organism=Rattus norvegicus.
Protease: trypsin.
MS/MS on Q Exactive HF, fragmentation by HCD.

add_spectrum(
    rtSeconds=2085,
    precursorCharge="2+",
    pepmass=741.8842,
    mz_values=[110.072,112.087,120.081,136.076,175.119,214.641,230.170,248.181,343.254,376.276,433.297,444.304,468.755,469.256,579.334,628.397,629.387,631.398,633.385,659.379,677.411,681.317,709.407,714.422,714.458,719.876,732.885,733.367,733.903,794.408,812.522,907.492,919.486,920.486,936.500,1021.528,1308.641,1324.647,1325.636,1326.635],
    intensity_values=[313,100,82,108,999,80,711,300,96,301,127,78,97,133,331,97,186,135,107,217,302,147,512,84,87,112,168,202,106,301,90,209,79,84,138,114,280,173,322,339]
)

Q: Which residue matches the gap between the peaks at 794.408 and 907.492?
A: The spacing of 113.084 matches leucine or isoleucine (L/I), whose residue mass is 113.084.

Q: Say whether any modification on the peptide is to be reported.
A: Yes, namely a TMT 6/10/11-plex tag on the N-terminus and carbamidomethylation on C3.

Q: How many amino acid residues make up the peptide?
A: Length: 11 residues.

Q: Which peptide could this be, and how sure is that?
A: (+229.16)-GSC(+57.02)FLINTADR, probability 0.99

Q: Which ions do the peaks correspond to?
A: 112.087 (immonium R-NH3), 120.081 (immonium F), 175.119 (y1), 230.170 (intact tag), 681.317 (b4), 732.885 (p-H2O^2+), 733.367 (p-NH3^2+), 794.408 (b5), 907.492 (b6), 1021.528 (b7), 1308.641 (b10)

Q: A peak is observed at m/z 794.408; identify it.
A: m/z 794.408 corresponds to b5, i.e. the first 5 residues (GSCFL), charge 1+.

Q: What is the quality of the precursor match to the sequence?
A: Calculation gives m/z 741.8823, hence an error of +2.6 ppm.

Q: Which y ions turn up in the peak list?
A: y1.

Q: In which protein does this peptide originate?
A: Retinoblastoma-binding protein 5 (Rbbp5, A6IC52), residues 210 to 220.